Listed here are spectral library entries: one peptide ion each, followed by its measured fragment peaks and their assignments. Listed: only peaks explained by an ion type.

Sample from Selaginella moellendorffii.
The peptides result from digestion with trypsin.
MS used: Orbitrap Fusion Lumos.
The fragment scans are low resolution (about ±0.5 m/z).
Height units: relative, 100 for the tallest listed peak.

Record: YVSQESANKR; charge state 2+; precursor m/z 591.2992
    417.27 (rel. int. 8) y3
    460.39 (rel. int. 100) y8++ or b4-H2O
    488.37 (rel. int. 6) y4
    509.80 (rel. int. 8) y9++
    575.38 (rel. int. 25) y5
    576.34 (rel. int. 11) y5 isotope
    582.56 (rel. int. 49) precursor-H2O++
    704.47 (rel. int. 27) y6
    705.42 (rel. int. 6) y6 isotope
    832.54 (rel. int. 15) y7
    919.59 (rel. int. 76) y8
    920.68 (rel. int. 29) y8 isotope
Assignment confidence: very strong, 99%

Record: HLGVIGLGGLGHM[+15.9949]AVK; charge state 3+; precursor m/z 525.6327
    577.61 (rel. int. 29) b6
    601.46 (rel. int. 16) y5
    658.49 (rel. int. 50) y6
    659.48 (rel. int. 23) y6 isotope
    663.22 (rel. int. 100) y14++
    690.54 (rel. int. 22) b7
    715.14 (rel. int. 51) b15++
    719.75 (rel. int. 40) y15++
    804.72 (rel. int. 29) b9
    805.66 (rel. int. 16) b9 isotope
    885.64 (rel. int. 18) y9
Assignment confidence: very strong, 99%

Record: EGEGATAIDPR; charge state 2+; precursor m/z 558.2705
    272.26 (rel. int. 69) y2
    387.22 (rel. int. 19) y3
    426.31 (rel. int. 13) b5-H2O
    444.31 (rel. int. 10) b5
    500.34 (rel. int. 15) y4
    545.39 (rel. int. 13) b6
    549.13 (rel. int. 90) precursor-H2O++
    571.52 (rel. int. 16) y5
    598.35 (rel. int. 10) b7-H2O
    672.53 (rel. int. 35) y6
    673.54 (rel. int. 18) y6 isotope
    711.37 (rel. int. 27) b8-H2O
    729.59 (rel. int. 16) b8
    826.55 (rel. int. 14) b9-H2O
    844.53 (rel. int. 100) b9
    845.57 (rel. int. 37) b9 isotope
Assignment confidence: very strong, 99%